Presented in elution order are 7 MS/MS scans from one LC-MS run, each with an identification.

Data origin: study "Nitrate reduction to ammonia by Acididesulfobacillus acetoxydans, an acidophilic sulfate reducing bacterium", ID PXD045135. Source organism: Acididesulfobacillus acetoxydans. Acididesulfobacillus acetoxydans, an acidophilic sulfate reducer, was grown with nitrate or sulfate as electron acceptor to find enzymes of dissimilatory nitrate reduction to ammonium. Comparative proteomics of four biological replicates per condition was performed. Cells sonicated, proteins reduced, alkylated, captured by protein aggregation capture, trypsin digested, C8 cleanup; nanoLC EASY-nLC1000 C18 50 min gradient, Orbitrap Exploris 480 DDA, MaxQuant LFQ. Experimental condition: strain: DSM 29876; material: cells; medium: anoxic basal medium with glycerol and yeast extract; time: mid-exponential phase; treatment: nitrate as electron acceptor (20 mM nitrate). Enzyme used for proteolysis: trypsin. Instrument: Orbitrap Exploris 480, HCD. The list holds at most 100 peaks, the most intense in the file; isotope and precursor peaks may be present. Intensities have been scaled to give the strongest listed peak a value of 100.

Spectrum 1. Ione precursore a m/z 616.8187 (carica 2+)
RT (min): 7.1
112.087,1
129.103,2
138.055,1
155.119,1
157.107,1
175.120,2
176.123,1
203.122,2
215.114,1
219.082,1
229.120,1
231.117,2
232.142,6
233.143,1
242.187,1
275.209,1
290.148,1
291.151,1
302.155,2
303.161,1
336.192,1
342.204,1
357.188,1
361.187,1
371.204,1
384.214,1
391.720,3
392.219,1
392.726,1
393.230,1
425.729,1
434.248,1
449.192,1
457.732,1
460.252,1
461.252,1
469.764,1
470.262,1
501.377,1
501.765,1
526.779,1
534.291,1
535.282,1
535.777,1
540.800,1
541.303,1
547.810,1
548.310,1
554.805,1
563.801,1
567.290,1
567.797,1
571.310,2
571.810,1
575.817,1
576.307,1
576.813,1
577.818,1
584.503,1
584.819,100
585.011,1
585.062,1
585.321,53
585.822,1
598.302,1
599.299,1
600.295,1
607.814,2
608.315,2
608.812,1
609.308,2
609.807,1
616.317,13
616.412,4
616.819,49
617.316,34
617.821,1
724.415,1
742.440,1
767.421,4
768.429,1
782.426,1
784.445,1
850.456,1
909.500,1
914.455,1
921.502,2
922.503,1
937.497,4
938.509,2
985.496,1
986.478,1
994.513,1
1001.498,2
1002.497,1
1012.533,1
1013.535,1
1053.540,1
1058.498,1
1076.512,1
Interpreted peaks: 112.09 = Imm-R-NH3 | 175.12 = y1 | 176.12 = y1+i | 203.12 = a2 | 215.11 = y2-NH3 | 231.12 = b2 | 232.14 = y2 | 233.14 = y2+i | 302.16 = b3 | 303.16 = b3+i | 361.19 = y3 | 384.21 = y7-NH3(2+) | 449.19 = b4 | 457.73 = y8-NH3(2+) | 460.25 = y4 | 461.25 = y4+i | 469.76 = y9-CH4SO(2+) | 470.26 = y9-CH4SO(2+)+i | 501.77 = y9(2+) | 584.82 = p-CH4SO(2+) | 585.32 = p-CH4SO(2+)+i | 585.82 = p-CH4SO(2+)+2i | 607.81 = p-H2O(2+) | 608.32 = p-H2O(2+)+i | 608.81 = p-H2O(2+)+2i | 616.82 = p(2+) | 617.32 = p(2+)+i | 617.82 = p(2+)+2i | 767.42 = y7-NH3 | 768.43 = y7-NH3+i | 784.45 = y7 | 914.46 = y8-NH3 | 937.50 = b9-CH4SO | 938.51 = b9-CH4SO+i | 985.50 = y9-NH3 | 994.51 = b10-CH4SO | 1001.50 = b9 | 1002.50 = b9+i
Best hit: VMAM[Oxidation]PARVEGR (prob. 90%)
Bond coverage: 7 of 10
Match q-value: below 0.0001

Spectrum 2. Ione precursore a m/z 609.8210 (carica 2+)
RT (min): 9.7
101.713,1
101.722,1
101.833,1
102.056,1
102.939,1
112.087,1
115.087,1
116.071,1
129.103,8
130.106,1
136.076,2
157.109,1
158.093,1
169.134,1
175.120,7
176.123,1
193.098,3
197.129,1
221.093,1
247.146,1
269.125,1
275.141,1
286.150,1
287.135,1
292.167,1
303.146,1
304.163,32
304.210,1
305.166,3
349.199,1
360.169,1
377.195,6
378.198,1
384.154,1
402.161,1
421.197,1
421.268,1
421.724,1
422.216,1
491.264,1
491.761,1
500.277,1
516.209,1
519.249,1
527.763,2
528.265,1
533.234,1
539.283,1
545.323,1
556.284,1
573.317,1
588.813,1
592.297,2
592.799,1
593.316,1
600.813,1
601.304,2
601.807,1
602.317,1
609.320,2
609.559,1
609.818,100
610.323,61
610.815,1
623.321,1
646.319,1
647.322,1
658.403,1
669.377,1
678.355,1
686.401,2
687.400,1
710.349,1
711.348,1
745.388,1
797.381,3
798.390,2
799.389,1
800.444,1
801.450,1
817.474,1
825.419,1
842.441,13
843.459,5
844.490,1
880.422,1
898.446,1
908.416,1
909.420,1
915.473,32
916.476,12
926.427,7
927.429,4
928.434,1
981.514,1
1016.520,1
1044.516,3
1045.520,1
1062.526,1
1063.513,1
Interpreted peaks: 102.06 = Imm-E | 112.09 = Imm-R-NH3 | 136.08 = Imm-Y | 157.11 = y1-H2O | 158.09 = y1-NH3 | 169.13 = int. PV-CO | 175.12 = y1 | 176.12 = y1+i | 193.10 = a2 | 197.13 = int. PV | 221.09 = b2 | 286.15 = y2-H2O | 287.14 = y2-NH3 | 304.16 = y2 | 305.17 = y2+i | 349.20 = a3 | 360.17 = b3-NH3 | 377.20 = b3 | 378.20 = b3+i | 402.16 = y3-NH3 | 421.72 = y7(2+) | 491.26 = y8-NH3(2+) | 491.76 = y8-NH3(2+)+i | 516.21 = y4-NH3 | 533.23 = y4 | 539.28 = int. PVIND | 545.32 = a5 | 573.32 = b5 | 600.81 = p-H2O(2+) | 601.30 = p-NH3(2+) | 601.81 = p-NH3(2+)+i | 609.82 = p(2+) | 610.32 = p(2+)+i | 646.32 = y5 | 647.32 = y5+i | 658.40 = a6 | 669.38 = b6-NH3 | 686.40 = b6 | 687.40 = b6+i | 745.39 = y6 | 800.44 = b7 | 801.45 = b7+i | 825.42 = y7-NH3 | 842.44 = y7 | 898.45 = b8-NH3 | 915.47 = b8 | 916.48 = b8+i | 981.51 = y8-NH3 | 1016.52 = a9 | 1044.52 = b9 | 1045.52 = b9+i
Best hit: GYRPVINDER (prob. 99%)
Bond coverage: 8 of 9
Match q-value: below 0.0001
Probably co-isolated: YKESSSDFVR/2 at m/z 609.30, with 292.17 = b2 | 623.32 = y5 | 710.35 = y6 | 797.38 = y7 | 926.43 = y8

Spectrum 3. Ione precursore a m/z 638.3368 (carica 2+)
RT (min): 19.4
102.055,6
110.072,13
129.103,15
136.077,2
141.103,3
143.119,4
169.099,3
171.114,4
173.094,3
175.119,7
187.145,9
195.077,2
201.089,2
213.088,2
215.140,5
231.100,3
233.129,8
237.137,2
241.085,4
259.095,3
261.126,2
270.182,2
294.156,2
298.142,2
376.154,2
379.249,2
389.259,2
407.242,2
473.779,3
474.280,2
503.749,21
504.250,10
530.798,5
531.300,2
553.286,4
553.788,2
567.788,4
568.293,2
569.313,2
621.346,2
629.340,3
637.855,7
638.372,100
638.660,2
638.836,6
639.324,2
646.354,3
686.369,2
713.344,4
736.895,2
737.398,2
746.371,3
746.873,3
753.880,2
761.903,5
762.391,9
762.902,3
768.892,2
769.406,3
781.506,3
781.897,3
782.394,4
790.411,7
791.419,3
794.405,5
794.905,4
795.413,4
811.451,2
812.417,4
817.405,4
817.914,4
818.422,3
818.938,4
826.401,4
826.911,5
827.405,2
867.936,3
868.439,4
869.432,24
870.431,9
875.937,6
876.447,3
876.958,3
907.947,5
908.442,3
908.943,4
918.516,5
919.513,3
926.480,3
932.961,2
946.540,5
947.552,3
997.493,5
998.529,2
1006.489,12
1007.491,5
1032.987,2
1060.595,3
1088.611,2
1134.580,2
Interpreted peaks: 110.07 = Imm-H | 136.08 = Imm-Y | 143.12 = a2 | 171.11 = b2 | 175.12 = y1 | 270.18 = b3 | 294.16 = int. VHG | 379.25 = a4 | 407.24 = b4 | 503.75 = y8(2+) | 504.25 = y8(2+)+i | 553.29 = y9(2+) | 553.79 = y9(2+)+i | 629.34 = p-H2O(2+) | 713.34 = y5 | 812.42 = y6 | 869.43 = y7 | 870.43 = y7+i | 1006.49 = y8 | 1007.49 = y8+i
Best hit: GIVHGVNFNYR (prob. 99%)
Bond coverage: 6 of 10
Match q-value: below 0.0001

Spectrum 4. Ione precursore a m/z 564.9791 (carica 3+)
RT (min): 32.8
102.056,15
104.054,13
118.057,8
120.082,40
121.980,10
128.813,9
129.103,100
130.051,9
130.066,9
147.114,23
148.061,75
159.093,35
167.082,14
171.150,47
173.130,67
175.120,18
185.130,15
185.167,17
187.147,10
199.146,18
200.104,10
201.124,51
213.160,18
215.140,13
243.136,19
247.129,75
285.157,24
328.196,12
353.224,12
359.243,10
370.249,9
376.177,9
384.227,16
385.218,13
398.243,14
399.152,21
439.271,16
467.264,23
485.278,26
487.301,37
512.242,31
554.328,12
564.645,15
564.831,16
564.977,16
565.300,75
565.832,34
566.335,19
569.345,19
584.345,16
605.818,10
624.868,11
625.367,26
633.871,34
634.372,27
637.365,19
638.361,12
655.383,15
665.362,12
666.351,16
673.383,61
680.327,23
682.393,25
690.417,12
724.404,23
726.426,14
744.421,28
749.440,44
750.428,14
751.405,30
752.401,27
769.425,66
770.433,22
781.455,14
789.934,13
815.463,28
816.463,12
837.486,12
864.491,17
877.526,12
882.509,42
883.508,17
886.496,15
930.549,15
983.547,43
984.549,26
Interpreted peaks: 102.06 = Imm-E | 159.09 = Imm-W | 171.15 = a2 | 175.12 = y1 | 199.15 = b2 | 359.24 = y3 | 487.30 = y4 | 564.98 = p(3+) | 673.38 = y5 | 744.42 = y6 | 815.46 = y7 | 816.46 = y7+i | 886.50 = y8 | 983.55 = y9 | 984.55 = y9+i
Best hit: VVPDGELPAAAWQLAR (prob. 99%)
Bond coverage: 9 of 15
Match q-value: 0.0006

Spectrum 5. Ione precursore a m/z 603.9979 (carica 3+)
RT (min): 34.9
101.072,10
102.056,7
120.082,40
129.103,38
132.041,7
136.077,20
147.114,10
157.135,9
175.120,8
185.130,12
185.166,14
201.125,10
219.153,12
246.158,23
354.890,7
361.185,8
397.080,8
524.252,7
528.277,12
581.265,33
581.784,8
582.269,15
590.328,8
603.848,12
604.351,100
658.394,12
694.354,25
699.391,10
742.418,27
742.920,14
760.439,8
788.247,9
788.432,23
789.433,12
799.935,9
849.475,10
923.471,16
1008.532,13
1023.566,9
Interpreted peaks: 101.07 = Imm-Q | 120.08 = Imm-F | 136.08 = Imm-Y | 157.14 = a2 | 175.12 = y1 | 185.13 = b2 | 201.13 = int. VT | 246.16 = y2 | 361.19 = y3 | 524.25 = y4 | 528.28 = b6 | 581.27 = y5 | 582.27 = y5+i | 694.35 = y6 | 760.44 = a8 | 788.43 = b8 | 789.43 = b8+i | 923.47 = y8
Best hit: IASGAQFIVTQLGYDAR (prob. 90%)
Bond coverage: 10 of 16
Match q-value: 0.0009

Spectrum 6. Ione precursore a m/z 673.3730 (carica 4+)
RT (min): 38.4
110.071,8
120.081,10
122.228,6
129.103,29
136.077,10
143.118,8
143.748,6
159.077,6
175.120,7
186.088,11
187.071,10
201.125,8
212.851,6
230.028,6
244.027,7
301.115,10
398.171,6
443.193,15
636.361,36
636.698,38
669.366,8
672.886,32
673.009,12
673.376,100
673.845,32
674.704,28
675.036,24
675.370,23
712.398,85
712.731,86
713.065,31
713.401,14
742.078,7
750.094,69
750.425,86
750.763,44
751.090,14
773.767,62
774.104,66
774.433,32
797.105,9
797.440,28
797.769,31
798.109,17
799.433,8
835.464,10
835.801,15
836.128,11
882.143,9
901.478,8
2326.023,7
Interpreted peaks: 159.08 = a2 | 175.12 = y1 | 186.09 = int. NA | 187.07 = b2 | 301.12 = b3 | 443.19 = b5 | 636.36 = y18(3+) | 636.70 = y18(3+)+i | 669.37 = b7 | 712.40 = y20(3+) | 712.73 = y20(3+)+i | 713.07 = y20(3+)+2i | 713.40 = y20(3+)+3i | 750.09 = y21(3+) | 750.43 = y21(3+)+i | 750.76 = y21(3+)+2i | 773.77 = y22(3+) | 774.10 = y22(3+)+i | 774.43 = y22(3+)+2i | 797.44 = y23(3+) | 797.77 = y23(3+)+i | 798.11 = y23(3+)+2i | 835.46 = y24(3+) | 835.80 = y24(3+)+i | 836.13 = y24(3+)+2i
Best hit: GENAAIIDGNQPVDRVAAAIRAELAR (prob. 90%)
Bond coverage: 8 of 25
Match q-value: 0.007

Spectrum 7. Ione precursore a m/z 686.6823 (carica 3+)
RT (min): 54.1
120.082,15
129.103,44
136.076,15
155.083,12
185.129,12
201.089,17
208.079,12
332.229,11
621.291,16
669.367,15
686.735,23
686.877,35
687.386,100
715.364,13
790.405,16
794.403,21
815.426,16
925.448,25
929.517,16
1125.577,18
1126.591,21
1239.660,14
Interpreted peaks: 120.08 = Imm-F | 129.10 = y1-H2O | 136.08 = Imm-Y | 185.13 = int. AI | 201.09 = b2 | 332.23 = y3 | 669.37 = y12(2+) | 794.40 = y7 | 925.45 = y8 | 1125.58 = y10
Best hit: EAIEDYVLSLMGEFEGKK (prob. 90%)
Bond coverage: 6 of 17
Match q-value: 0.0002